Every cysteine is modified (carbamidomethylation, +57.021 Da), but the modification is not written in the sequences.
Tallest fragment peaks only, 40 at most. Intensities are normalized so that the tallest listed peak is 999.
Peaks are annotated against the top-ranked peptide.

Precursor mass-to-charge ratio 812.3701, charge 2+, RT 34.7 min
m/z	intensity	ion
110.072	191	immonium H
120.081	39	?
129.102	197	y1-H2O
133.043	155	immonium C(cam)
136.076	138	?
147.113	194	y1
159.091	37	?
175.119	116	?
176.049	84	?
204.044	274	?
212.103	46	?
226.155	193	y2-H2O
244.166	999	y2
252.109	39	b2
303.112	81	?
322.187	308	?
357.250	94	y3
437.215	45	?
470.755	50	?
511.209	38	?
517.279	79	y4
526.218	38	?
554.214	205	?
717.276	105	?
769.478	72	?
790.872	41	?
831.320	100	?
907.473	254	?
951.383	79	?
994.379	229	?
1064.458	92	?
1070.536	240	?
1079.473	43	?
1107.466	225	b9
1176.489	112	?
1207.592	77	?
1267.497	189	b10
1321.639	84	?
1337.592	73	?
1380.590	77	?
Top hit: NHLEEHMDTCLPK - 90%
Modified residues: only the fixed ones; Chemical formula: C67H106N20O23S2; Calculated mass: 1622.7181 Da; Mass error: +4.6 ppm; Bonds covered: 5 of 12; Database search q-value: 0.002; Source protein: DNA-binding protein Rfx5 (Rfx5, Q9JL61); Observed mass: 1622.726 Da; Residues whose order the peaks leave open: N1-H2, L3-T9

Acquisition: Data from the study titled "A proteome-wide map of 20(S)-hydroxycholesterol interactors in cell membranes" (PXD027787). The sample was taken from Mus musculus. Conditions of this sample: strain: NIH3T3; material: cell lysate; extract: biotinylated 20(S)-hydroxycholesterol probe pulldown. Proteolysis was carried out with trypsin. Peptides were fragmented with HCD.